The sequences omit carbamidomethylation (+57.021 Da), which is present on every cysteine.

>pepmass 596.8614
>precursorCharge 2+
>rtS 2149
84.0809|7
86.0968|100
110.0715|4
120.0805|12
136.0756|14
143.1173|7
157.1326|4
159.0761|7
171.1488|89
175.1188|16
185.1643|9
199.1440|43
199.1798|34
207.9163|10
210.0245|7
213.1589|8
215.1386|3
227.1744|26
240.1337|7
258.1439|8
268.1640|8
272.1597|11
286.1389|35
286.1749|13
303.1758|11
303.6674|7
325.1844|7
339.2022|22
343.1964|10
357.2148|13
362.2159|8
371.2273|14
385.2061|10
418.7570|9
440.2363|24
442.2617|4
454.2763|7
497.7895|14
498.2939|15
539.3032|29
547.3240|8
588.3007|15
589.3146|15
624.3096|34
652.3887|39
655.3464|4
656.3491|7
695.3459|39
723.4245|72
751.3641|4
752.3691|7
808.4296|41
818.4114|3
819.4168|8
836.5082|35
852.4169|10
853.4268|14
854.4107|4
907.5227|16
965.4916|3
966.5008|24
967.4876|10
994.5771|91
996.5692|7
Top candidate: VVSALALVHQR
Assignment confidence: firm
Modifications: none
Elemental formula: C53H93N17O14
Matched intensity: 61%
Bonds covered: 10 of 10
Neutral mass: 1191.708 Da
Fragment annotation: 86.0968 imm. L/I; 994.5771 y(9); 171.1488 a(2); 723.4245 y(6); 199.1440 b(2); 652.3887 y(5); 836.5082 y(7); 539.3032 y(4); 440.2363 y(3); 339.2022 b(4)-H2O; 175.1188 y(1); 371.2273 int(VSAL); 497.7895 y(9)^2; 286.1749 b(3); 357.2148 b(4); 272.1597 int(SAL); 303.1758 y(2); 343.1964 int(SALA); 418.7570 y(7)^2; 185.1643 int(LV-CO); 268.1640 b(3)-H2O; 547.3240 y(10)^2; 362.2159 y(6)^2; 213.1589 int(LV); 258.1439 int(VSA); 240.1337 int(VSA-H2O); 159.0761 int(SA); 454.2763 y(8)^2; 110.0715 imm. H
Apparently also in the isolation window: GDIVLAGTAYGR (2+, m/z 596.82): 286.1389 b(3); 385.2061 b(4); 498.2939 b(5); 624.3096 y(6); 695.3459 y(7); 808.4296 y(8)

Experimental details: Sample source (organism): Burkholderia sp. H5.7(2011). Conditions of this sample: strain: SRS-46; genome: SAMN08567954; material: cells; treatment: untreated (no uranium); dose: 0 µM uranium; time: 1 day; medium: 4 M medium with 0.04% yeast extract. Proteins were proteolysed with trypsin. The mass spectrometer used for acquisition was Q Exactive.